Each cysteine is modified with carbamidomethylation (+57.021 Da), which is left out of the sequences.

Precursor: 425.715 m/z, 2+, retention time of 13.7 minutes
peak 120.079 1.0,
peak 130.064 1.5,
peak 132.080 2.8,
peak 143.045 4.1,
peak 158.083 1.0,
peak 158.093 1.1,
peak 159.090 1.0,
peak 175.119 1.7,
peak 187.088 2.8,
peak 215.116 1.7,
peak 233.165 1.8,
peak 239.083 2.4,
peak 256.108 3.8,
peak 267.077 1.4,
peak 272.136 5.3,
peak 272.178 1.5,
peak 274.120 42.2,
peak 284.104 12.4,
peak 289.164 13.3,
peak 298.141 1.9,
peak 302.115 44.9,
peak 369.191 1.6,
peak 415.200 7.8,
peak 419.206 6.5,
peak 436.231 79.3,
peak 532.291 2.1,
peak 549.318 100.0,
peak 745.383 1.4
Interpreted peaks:
120.079  Imm-F
158.093  y1-NH3
159.090  Imm-W
175.119  y1
215.116  y2-NH3
272.136  y3-NH3
274.120  a2
284.104  b2-H2O
289.164  y3
302.115  b2
415.200  b3
419.206  y4-NH3
436.231  y4
532.291  y5-NH3
549.318  y5
Sequence: DWIFGGR (95%)
PTMs: none | Intensity explained: 92% | Backbone bonds with an ion: 4 of 6 | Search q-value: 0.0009 | Precursor neutral mass: 849.415 Da | Order not fixed by the main ion series: D1-W2

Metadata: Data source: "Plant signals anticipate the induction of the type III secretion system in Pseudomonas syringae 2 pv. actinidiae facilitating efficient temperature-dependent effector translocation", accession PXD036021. The sample derives from Pseudomonas syringae. The proteins had been digested by trypsin. Analysis was carried out on TripleTOF 5600.